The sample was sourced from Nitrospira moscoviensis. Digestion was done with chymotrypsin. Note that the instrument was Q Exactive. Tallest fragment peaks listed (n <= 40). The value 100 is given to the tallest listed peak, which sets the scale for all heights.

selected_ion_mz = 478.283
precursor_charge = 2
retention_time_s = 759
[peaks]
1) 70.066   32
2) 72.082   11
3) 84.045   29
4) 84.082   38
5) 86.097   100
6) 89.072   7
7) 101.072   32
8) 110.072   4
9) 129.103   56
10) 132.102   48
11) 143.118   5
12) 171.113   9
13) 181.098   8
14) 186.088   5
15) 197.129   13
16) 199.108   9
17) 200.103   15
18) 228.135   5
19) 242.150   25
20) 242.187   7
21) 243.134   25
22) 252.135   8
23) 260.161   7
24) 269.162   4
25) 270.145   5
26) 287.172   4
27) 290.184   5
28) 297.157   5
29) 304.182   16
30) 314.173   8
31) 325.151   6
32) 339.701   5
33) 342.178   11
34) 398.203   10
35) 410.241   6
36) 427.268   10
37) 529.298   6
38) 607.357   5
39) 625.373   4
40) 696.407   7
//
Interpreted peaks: y(1) +L (132.102) | y(2) +Q (260.161) | y(5) +PTA (529.298) | b(2) +IK (242.187) | b(4) +AN (427.268) | b(6) +PT (625.373) | b(7) +A (696.407) | y(2)-18 (242.150) | y(2)-17 (243.134) | y(3)-17 (314.173) | b(4)-17 (410.241) | b(6)-18 (607.357) | b(6)-18^2+ (304.182) | b(7)-18^2+ (339.701) | internal PT-28 (171.113) | internal PT-18 (181.098) | internal AN (186.088) | internal PT (199.108) | internal AQ (200.103) | internal PTA-18 (252.135) | internal PTA (270.145) | internal PTAQ (398.203) | Imm-P (70.066) | Imm-Q-17 (84.045) | Imm-K-17 (84.082) | Imm-L/I (86.097) | Imm-Q (101.072)
Candidates, best first:
1) IKANPTAQL | near certain
Chemical formula: C42H74N12O13 | Explained intensity: 78% | Backbone bonds with an ion: 5 of 8 | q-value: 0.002 | From protein: Peptidoglycan-associated protein (pal, A0A0K2GHI3) | Residues: 164-172 | Measured neutral mass: 954.551 Da | Order taken from the database: I1-K2, A3-N4, P5-T6